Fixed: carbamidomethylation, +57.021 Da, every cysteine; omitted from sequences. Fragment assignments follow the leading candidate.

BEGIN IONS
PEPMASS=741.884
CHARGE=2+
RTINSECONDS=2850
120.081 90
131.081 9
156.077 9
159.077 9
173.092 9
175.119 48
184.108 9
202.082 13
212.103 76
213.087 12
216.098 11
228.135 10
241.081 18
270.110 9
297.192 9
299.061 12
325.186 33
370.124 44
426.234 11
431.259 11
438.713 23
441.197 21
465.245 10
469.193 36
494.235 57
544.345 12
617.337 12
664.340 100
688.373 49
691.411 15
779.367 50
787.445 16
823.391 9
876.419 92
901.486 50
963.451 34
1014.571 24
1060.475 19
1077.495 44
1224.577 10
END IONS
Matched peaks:
175.119	y1
617.337	y5
688.373	y6
787.445	y7
901.486	y8
1014.571	y9
241.081	b2
370.124	b3
469.193	b4
213.087	a2
441.197	a4
Peptide: (-17.03)-QEEVINVANIQSR, 0.99
Elemental formula: C62H103N19O23 | Theoretical neutral mass: 1481.7474 Da | Explained intensity: 29% | Bonds covered: 8 of 12 | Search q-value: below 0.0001 | Measured neutral mass: 1481.753 Da | Stretches of unproven order: Q1-E2, N9-S12

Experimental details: Proteolysis was carried out with trypsin. Run on Q Exactive, fragmented with HCD.